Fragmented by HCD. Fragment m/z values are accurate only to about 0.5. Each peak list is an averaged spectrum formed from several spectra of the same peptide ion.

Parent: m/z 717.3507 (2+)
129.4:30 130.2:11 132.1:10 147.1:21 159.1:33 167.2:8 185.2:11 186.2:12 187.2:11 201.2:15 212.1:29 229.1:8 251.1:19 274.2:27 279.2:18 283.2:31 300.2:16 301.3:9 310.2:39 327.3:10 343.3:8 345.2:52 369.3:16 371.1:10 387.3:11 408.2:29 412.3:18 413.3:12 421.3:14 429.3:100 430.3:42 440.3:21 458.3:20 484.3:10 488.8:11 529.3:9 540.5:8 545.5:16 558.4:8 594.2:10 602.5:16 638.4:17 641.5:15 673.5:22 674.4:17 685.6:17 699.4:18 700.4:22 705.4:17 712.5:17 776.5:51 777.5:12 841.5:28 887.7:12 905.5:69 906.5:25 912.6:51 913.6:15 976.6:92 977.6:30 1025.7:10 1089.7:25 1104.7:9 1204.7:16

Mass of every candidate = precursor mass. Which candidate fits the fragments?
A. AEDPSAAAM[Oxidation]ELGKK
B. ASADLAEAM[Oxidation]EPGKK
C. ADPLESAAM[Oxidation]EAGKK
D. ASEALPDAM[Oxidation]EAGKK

B: ASADLAEAM[Oxidation]EPGKK.

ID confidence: very strong
Annotated peaks: 147.1 y1; 159.1 b2; 212.1 b3-H2O; 327.3 b4-H2O; 345.2 b4; 412.3 y4-NH3; 429.3 y4; 440.3 b5-H2O; 458.3 b5; 488.8 y9^2; 529.3 b6; 540.5 y5-H2O; 545.5 y10^2; 558.4 y5; 638.4 y12^2; 705.4 y6; 776.5 y7; 777.5 y7 13C; 905.5 y8; 906.5 y8 13C; 976.6 y9; 977.6 y9 13C; 1089.7 y10; 1204.7 y11